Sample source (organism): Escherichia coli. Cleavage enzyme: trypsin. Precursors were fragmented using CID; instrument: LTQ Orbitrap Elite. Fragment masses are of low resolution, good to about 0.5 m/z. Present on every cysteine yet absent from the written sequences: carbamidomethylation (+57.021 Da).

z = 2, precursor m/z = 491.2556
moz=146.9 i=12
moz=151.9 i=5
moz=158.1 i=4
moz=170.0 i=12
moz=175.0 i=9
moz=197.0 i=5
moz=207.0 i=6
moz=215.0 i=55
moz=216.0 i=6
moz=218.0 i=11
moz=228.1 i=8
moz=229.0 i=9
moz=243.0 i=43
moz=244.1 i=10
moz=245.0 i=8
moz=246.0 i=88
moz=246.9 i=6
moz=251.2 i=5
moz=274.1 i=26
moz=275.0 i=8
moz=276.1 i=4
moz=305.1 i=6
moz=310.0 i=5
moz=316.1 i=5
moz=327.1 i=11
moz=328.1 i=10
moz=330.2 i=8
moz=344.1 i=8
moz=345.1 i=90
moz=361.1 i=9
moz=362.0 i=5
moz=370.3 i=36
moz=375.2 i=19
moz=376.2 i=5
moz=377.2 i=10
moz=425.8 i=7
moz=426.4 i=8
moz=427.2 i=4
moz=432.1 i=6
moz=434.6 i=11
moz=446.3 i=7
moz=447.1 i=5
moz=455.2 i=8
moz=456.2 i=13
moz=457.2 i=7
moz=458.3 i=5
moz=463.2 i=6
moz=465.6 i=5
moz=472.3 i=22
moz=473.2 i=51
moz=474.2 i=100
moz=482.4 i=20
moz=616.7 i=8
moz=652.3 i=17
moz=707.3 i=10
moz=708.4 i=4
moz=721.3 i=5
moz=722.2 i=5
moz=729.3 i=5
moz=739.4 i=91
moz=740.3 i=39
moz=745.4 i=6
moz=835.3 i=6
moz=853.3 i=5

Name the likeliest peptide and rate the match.
LESGYREK
P(correct): 99%

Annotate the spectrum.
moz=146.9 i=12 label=y_1
moz=151.9 i=5 label=?
moz=158.1 i=4 label=?
moz=170.0 i=12 label=?
moz=175.0 i=9 label=?
moz=197.0 i=5 label=?
moz=207.0 i=6 label=?
moz=215.0 i=55 label=a_2
moz=216.0 i=6 label=?
moz=218.0 i=11 label=?
moz=228.1 i=8 label=?
moz=229.0 i=9 label=?
moz=243.0 i=43 label=b_2
moz=244.1 i=10 label=?
moz=245.0 i=8 label=?
moz=246.0 i=88 label=?
moz=246.9 i=6 label=?
moz=251.2 i=5 label=?
moz=274.1 i=26 label=?
moz=275.0 i=8 label=?
moz=276.1 i=4 label=?
moz=305.1 i=6 label=?
moz=310.0 i=5 label=?
moz=316.1 i=5 label=?
moz=327.1 i=11 label=?
moz=328.1 i=10 label=?
moz=330.2 i=8 label=b_3
moz=344.1 i=8 label=?
moz=345.1 i=90 label=?
moz=361.1 i=9 label=?
moz=362.0 i=5 label=?
moz=370.3 i=36 label=y_6(2+)
moz=375.2 i=19 label=?
moz=376.2 i=5 label=?
moz=377.2 i=10 label=?
moz=425.8 i=7 label=?
moz=426.4 i=8 label=?
moz=427.2 i=4 label=?
moz=432.1 i=6 label=y_3
moz=434.6 i=11 label=y_7(2+)
moz=446.3 i=7 label=?
moz=447.1 i=5 label=?
moz=455.2 i=8 label=?
moz=456.2 i=13 label=?
moz=457.2 i=7 label=?
moz=458.3 i=5 label=?
moz=463.2 i=6 label=?
moz=465.6 i=5 label=?
moz=472.3 i=22 label=?
moz=473.2 i=51 label=?
moz=474.2 i=100 label=?
moz=482.4 i=20 label=precursor-H2O(2+)
moz=616.7 i=8 label=?
moz=652.3 i=17 label=y_5
moz=707.3 i=10 label=?
moz=708.4 i=4 label=?
moz=721.3 i=5 label=y_6-H2O
moz=722.2 i=5 label=?
moz=729.3 i=5 label=?
moz=739.4 i=91 label=y_6
moz=740.3 i=39 label=y_6 M+1
moz=745.4 i=6 label=?
moz=835.3 i=6 label=b_7
moz=853.3 i=5 label=?

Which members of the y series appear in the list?
y1, y3, y5, y6 and y7.

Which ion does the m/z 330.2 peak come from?
The m/z 330.2 peak is b_3, meaning the first 3 residues (LES), charge 1+.

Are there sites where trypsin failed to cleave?
1, located after R6.

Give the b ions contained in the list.
b2, b3 and b7.